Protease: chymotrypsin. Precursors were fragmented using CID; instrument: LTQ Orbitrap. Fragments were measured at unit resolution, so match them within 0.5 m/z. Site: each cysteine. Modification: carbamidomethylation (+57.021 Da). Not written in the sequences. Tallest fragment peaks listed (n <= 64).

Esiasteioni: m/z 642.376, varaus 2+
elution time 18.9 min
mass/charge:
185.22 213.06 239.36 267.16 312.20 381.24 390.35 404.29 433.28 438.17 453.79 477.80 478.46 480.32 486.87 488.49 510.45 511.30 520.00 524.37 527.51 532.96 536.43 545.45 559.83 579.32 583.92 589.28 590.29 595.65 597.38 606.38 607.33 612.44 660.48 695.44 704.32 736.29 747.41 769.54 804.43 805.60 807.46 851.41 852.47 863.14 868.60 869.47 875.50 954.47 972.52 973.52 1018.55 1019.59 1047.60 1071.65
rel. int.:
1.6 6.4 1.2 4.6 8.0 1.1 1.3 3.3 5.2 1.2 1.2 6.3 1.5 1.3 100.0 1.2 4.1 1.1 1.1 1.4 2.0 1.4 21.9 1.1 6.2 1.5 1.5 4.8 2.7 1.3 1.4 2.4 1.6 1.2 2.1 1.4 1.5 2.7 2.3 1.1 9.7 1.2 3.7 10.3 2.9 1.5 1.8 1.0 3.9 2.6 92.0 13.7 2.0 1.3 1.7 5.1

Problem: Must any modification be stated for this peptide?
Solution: The answer is no.

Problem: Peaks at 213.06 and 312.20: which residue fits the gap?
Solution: The observed gap, 99.14, agrees with the residue mass of valine (V), 99.07.

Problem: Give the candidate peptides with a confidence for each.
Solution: VLVPAGSARPVAF [99%]

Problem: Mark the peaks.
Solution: 213.06 b2, 312.20 b3, 433.28 y4, 477.80 y10-H2O++, 486.87 y10++, 536.43 y11++, 559.83 b12++, 589.28 y5, 606.38 b7-H2O, 660.48 y6, 747.41 y7, 804.43 y8, 805.60 y8 isotope, 851.41 b9, 852.47 b9 isotope, 875.50 y9, 954.47 y10-H2O, 972.52 y10, 973.52 y10 isotope, 1071.65 y11

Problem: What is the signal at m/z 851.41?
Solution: The peak at m/z 851.41 is the ion b9, which here means the first 9 residues (VLVPAGSAR), charge 1+.

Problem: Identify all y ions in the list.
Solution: y4, y5, y6, y7, y8, y9, y10 and y11.

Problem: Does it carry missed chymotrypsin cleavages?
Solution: The peptide has 1, after L2.

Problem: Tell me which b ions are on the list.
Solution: b2, b3, b9 and b12.